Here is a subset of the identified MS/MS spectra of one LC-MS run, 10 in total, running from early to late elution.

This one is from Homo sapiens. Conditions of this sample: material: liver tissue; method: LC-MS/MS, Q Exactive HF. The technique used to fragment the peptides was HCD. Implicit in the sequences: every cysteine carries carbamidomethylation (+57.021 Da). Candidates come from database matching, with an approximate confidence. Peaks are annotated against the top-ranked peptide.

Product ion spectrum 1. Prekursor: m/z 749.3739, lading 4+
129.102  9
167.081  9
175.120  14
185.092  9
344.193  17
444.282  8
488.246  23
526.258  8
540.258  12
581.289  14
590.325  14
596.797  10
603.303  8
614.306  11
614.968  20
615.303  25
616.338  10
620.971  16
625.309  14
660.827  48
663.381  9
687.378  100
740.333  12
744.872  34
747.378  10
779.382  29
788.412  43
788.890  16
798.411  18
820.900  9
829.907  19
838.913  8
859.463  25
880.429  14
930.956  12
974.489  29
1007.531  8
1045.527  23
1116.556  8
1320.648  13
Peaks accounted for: y1 +R = 175.120; y6 = 590.325; y7 +P = 687.378; y7++ = 344.193; y9 +AT = 859.463; y10 +D = 974.489; y11 +A = 1045.527; y12 +A = 1116.556; b6 = 614.306; b11++ = 540.258; b12++ +L = 596.797; b13++ +G = 625.309; b14 +A = 1320.648; b14++ = 660.827; b16++ +PA = 744.872; b18++ +ST = 838.913; b17-H2O++ = 779.382; b18-H2O++ = 829.907; b19-H2O++ = 880.429; b20-H2O++ = 930.956; internal-PS-H2O = 167.081; internal-PS = 185.092
Call: SRPAMAPGSSHLGAPASTTTAADATPSGSLAR, 90%
Elemental formula: C123H204N40O45S

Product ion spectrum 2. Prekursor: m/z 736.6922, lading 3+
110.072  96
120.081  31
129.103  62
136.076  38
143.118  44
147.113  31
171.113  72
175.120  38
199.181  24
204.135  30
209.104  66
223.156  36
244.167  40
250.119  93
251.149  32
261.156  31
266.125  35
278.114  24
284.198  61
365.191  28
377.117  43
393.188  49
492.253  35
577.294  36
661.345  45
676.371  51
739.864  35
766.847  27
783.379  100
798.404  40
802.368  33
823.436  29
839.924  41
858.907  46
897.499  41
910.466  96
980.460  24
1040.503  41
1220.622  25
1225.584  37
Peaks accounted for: y1 +R = 175.120; y6 = 661.345; y7 +H = 798.404; y15++ = 766.847; y16++ +A = 802.368; y17++ +L = 858.907; b4 = 393.188; b5 +V = 492.253; b7 +LA = 676.371; b10 +CFG = 1040.503; b13 +GAG = 1225.584; a4 = 365.191; internal-VLA = 284.198; H immonium = 110.072; F immonium = 120.081
Call: PSAHVLACFGGAGGQHACAIAR, 90%
Elemental formula: C93H146N32O27S2

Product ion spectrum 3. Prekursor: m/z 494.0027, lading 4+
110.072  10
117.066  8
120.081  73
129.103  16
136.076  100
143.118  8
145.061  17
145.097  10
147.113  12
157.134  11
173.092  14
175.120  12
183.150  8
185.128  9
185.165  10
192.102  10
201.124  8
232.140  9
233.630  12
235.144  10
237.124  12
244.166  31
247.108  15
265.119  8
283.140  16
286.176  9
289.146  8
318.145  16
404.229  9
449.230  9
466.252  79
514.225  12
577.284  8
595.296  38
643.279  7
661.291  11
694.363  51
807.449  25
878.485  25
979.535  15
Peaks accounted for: y1 +R = 175.120; y2 +G = 232.140; y4 +PH = 466.252; y4++ = 233.630; y5 +E = 595.296; y6 +V = 694.363; y7 +L = 807.449; y7++ = 404.229; y8 +A = 878.485; y9 +T = 979.535; b2 +SG = 145.061; b6 = 514.225; b7 +F = 661.291; y4-NH3 = 449.230; y5-H2O = 577.284; y5-H2O++ = 289.146; b7-H2O = 643.279; a2 = 117.066; internal-TA-CO = 145.097; internal-AL-CO = 157.134; internal-TA = 173.092; internal-AL = 185.128; internal-YT-CO = 237.124; internal-YT-H2O = 247.108; internal-YT = 265.119; internal-PAN = 283.140; internal-TAL = 286.176; H immonium = 110.072; F immonium = 120.081; Y immonium = 136.076
Call: SGSPANFAVYTALVEPHGR, 99%
Elemental formula: C88H133N25O27

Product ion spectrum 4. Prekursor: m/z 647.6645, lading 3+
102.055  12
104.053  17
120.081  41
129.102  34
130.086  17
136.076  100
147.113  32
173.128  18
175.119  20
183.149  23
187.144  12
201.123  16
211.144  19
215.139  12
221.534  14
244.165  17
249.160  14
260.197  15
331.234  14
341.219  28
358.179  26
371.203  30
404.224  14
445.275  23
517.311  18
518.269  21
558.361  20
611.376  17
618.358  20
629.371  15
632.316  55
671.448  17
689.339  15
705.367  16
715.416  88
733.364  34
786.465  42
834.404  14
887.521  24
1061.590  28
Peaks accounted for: y1 +K = 147.113; y2 +L = 260.197; y3 +A = 331.234; y4 +N = 445.275; y5 +L = 558.361; y6 +L = 671.448; y7 +D = 786.465; y8 +T = 887.521; y10 +SS = 1061.590; b3 +RVD = 371.203; b4 +F = 518.269; b5 +N = 632.316; b6 +T = 733.364; y1-H2O = 129.102; y1-NH3 = 130.086; y15-H2O++ = 834.404; b2-NH3++ = 120.081; b6-H2O++ = 358.179; a6 = 705.367; internal-LLN = 341.219; M immonium = 104.053
Call: RVDFNTM[Oxidation]SSTDLLNALK, 99%
Elemental formula: C82H137N23O29S

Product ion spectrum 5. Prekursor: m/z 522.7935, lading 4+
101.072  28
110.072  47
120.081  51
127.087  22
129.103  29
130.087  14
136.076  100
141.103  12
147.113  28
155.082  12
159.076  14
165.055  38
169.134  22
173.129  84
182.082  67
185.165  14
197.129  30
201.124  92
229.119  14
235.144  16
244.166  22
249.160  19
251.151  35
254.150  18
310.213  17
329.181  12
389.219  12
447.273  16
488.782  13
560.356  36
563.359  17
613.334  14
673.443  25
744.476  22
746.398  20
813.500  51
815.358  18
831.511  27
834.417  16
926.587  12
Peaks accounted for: y1 +K = 147.113; y5 = 613.334; y8++ +HLI = 488.782; y13++ = 746.398; b2 +SL = 201.124; b3 +Q = 329.181; y1-H2O = 129.103; y1-NH3 = 130.087; a2 = 173.129; Q immonium = 101.072; H immonium = 110.072
Call: SLQLGPDSLTVHLIHEVTK via the M+1 peak, 90%
Elemental formula: C93H155N25O29

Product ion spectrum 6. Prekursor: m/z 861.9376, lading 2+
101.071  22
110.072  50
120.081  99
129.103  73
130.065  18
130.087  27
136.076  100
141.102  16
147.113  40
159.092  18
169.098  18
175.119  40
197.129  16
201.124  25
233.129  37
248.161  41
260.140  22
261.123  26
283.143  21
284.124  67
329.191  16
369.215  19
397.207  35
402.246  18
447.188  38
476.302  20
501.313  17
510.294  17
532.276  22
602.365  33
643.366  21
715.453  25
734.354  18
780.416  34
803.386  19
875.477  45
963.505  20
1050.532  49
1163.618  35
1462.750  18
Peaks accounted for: y1 +K = 147.113; y2 +T = 248.161; y6 = 734.354; y8 +TK = 963.505; y9 +S = 1050.532; y10 +L = 1163.618; y13 +ADL = 1462.750; y14++ +P = 780.416; b2 +YP = 261.123; b4 +AD = 447.188; y1-H2O = 129.103; y1-NH3 = 130.087; a2 = 233.129; internal-PAD = 284.124; internal-PADL = 397.207; internal-PADLL = 510.294; Y immonium = 136.076
Call: YPADLLSTKDEEITK, 90%
Elemental formula: C76H123N17O28

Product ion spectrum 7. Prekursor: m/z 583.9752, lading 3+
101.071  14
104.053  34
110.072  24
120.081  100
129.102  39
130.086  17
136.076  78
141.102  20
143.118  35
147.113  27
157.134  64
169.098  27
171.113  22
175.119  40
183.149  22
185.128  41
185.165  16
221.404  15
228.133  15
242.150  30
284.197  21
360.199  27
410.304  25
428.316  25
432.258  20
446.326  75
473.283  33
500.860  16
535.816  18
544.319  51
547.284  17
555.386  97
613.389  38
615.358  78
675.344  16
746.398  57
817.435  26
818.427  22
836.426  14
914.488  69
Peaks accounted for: y1 +R = 175.119; y3 +NA = 360.199; y4 +I = 473.283; y5 +A = 544.319; y6 +A = 615.358; y7 +M = 746.398; y8 +A = 817.435; y9 +P = 914.488; b2 +AL = 185.128; b3 +G = 242.150; b9 = 836.426; b9-H2O = 818.427; a2 = 157.134; internal-PA-CO = 141.102; internal-LG-CO = 143.118; internal-PA = 169.098; internal-LG = 171.113; internal-IN = 228.133; internal-LGI = 284.197; M immonium = 104.053; F immonium = 120.081; Y immonium = 136.076
Call: ALGIGGFGYPAMAAINAR, 99%
Elemental formula: C79H124N22O21S

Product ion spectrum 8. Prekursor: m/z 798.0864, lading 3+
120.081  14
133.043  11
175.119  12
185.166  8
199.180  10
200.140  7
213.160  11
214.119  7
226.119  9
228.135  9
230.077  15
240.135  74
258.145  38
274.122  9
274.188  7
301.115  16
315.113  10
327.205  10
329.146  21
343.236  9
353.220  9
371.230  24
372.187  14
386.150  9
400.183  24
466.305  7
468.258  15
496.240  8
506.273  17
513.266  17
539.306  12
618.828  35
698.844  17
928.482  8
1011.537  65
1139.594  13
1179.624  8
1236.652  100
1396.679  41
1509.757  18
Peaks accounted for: y5 = 539.306; y9 = 1011.537; y9++ = 506.273; y11 +GA = 1139.594; y12 +P = 1236.652; y12++ = 618.828; y13 +C = 1396.679; y13++ = 698.844; y14 +I = 1509.757; b3 +GTV = 258.145; b4 +L = 371.230; b3-H2O = 240.135; b4-H2O = 353.220; b5-H2O = 466.305; a4 = 343.236; internal-VL-CO = 185.166; internal-VL = 213.160; internal-NV = 214.119; internal-PGA = 226.119; internal-DN = 230.077; internal-IC = 274.122; internal-ADN = 301.115; internal-CPG = 315.113; internal-NVI = 327.205; internal-DNV = 329.146; internal-CPGA = 386.150; internal-ADNV = 400.183; F immonium = 120.081; C(cam) immonium = 133.043
Call: GTVLLADNVICPGAPDFLAHVRG, 90%
Elemental formula: C106H170N30O31S

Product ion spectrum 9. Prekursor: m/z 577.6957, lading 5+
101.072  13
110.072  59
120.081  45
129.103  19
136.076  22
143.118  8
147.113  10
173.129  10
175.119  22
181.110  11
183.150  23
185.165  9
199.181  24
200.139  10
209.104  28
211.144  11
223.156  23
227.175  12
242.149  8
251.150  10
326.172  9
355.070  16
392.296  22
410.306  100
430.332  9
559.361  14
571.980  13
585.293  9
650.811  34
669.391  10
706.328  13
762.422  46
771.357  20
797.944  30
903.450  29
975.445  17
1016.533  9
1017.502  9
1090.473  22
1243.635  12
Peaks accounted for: y1 +R = 175.119; y4 +LCH = 585.293; y6 +GE = 771.357; y8 +GF = 975.445; y9 +D = 1090.473; y11++ +PL = 650.811; b2 +LL = 227.175; b12 = 1243.635; y12-NH3++ = 706.328; a2 = 199.181; internal-PLD = 326.172; Q immonium = 101.072; H immonium = 110.072; F immonium = 120.081
Call: LLFLTHGESSTGVLQPLDGFGELCHR via the M+1 peak, 90%
Elemental formula: C128H199N35O39S

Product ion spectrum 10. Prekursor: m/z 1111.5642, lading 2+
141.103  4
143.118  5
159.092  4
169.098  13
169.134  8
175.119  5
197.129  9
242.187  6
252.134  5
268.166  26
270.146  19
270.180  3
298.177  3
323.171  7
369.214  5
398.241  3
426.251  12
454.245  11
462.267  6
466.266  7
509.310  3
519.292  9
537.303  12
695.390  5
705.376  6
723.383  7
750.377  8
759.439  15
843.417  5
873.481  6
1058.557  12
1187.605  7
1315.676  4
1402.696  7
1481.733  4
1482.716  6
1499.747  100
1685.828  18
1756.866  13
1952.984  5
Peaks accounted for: y1 +R = 175.119; y4 +SSI = 462.267; y7 +PSL = 759.439; y8 +N = 873.481; y10 +GQ = 1058.557; y11 +E = 1187.605; y13 +SQ = 1402.696; y14 +P = 1499.747; y14++ = 750.377; y15 +W = 1685.828; y15++ = 843.417; y16 +A = 1756.866; y18 +PV = 1952.984; b2 +PA = 169.098; b3 +T = 270.146; b5 +PV = 466.266; b6 +A = 537.303; b7 +W = 723.383; y14-H2O = 1481.733; y14-NH3 = 1482.716; b3-H2O = 252.134; b6-H2O = 519.292; b7-H2O = 705.376; a2 = 141.103; a6 = 509.310; a7 = 695.390; internal-PV-CO = 169.134; internal-PV = 197.129; internal-PVA = 268.166; internal-TPV = 298.177; internal-ATPV = 369.214; internal-PVAW = 454.245; W immonium = 159.092
Call: PATPVAWPSQEGQNPSLSSIR, 99%
Elemental formula: C97H152N28O32